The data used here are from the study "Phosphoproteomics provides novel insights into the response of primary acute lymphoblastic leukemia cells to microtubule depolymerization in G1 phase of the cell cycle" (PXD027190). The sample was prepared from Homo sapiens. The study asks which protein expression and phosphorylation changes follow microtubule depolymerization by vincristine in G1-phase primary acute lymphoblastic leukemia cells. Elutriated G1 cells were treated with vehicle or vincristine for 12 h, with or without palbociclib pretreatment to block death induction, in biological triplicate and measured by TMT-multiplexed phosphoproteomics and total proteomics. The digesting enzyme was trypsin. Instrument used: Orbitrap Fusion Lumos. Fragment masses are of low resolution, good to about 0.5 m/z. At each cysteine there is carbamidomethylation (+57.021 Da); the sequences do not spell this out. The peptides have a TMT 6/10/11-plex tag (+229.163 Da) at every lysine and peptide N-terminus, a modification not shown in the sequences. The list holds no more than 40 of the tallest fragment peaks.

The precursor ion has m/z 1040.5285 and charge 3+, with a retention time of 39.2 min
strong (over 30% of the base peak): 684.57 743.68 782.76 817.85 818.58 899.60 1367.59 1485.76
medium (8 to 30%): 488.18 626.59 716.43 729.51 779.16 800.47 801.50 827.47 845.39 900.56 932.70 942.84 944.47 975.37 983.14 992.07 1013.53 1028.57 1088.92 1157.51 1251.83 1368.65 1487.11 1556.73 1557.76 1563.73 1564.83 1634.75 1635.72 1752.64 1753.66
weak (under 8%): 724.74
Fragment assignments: 716.43 (y6), 845.39 (y7 +E), 944.47 (y8 +V), 1157.51 (y10 +NV), 1367.59 (y12 +PL), 684.57 (y12++), 1563.73 (y14 +PV), 782.76 (y14++), 1634.75 (y15 +A), 817.85 (y15++), 729.51 (b5), 800.47 (b6 +A), 899.60 (b7 +V), 1028.57 (b8 +E), 1485.76 (b12), 743.68 (b12++), 1556.73 (b13 +A), 779.16 (b13++), 1088.92 (b19++), 724.74 (y13-H2O++), 827.47 (b14++ or y7-H2O), 801.50 (b6 M+1), 900.56 (b7 M+1), 1368.65 (y12 M+1), 1557.76 (b13 M+1), 1564.83 (y14 M+1), 1635.72 (y15 M+1)
Matches:
  LSDALAVEDDQVAPVPLNVVETSS[Phospho]SVR (very low, 30%)
  LSDALAVEDDQVAPVPLNVVETSSS[Phospho]VR (very low, 30%)
  LSDALAVEDDQVAPVPLNVVETS[Phospho]SSVR (very low, 25%)
  LSDALAVEDDQVAPVPLNVVET[Phospho]SSSVR (very low, 5%)